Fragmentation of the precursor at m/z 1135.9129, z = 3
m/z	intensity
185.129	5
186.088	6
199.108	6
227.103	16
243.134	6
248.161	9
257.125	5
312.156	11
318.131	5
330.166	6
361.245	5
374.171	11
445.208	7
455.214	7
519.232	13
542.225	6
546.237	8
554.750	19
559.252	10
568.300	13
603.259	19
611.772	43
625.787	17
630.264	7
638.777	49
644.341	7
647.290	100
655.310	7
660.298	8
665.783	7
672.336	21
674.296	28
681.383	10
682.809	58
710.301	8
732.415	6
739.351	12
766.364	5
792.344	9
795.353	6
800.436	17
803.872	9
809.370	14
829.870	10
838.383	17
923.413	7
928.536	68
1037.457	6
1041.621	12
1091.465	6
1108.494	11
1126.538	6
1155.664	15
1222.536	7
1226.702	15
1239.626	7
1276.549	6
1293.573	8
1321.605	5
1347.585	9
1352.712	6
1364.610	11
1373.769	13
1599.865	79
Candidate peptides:
#1 [+43.0058]-HHQTYVNNANAALESLPEFANLPVEELITK | probable, 85%
#2 another sequence or form | outside chance, 15%
Modifications: carbamylation on the N-terminus; Formula: C151H233N41O49; Theoretical neutral mass: 3404.7001 Da; Explained intensity: 90%; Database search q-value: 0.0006
Fragment annotation: b11++ at 647.290, y14 at 1599.865, y8 at 928.536, b12++ at 682.809, b11-NH3++ at 638.777, b10++ at 611.772, b12-NH3++ at 674.296, int(PEFANL) at 672.336, b9++ at 554.750, b10-NH3++ at 603.259, b15-H2O++ at 838.383, y14++ at 800.436, int(PE) at 227.103, y10 at 1155.664, y11 at 1226.702, b6 at 809.370, int(PVEEL) at 568.300, b8++ at 519.232, y12 at 1373.769, b13++ at 739.351, y9 at 1041.621, int(LES-H2O) at 312.156, b12 at 1364.610, int(PEF) at 374.171, b9 at 1108.494, int(PVEELI) at 681.383, int(PEFAN) at 559.252, b12-NH3 at 1347.585, b14++ at 803.872, b6-NH3 at 792.344, y2 at 248.161, b5 at 710.301, b11 at 1293.573, b9-NH3++ at 546.237, int(PVEE) at 455.214, b10 at 1222.536, int(PEFA) at 445.208, b7 at 923.413, int(NA) at 186.088, b11-NH3 at 1276.549, b8 at 1037.457, int(LES) at 330.166, y6 at 732.415, b14-NH3++ at 795.353, int(LE) at 243.134, int(PE-CO) at 199.108, b9-NH3 at 1091.465, b2 at 318.131, int(AL) at 185.129, int(ANA) at 257.125, y3 at 361.245

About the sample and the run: The protease used was trypsin. The fragments were produced by HCD.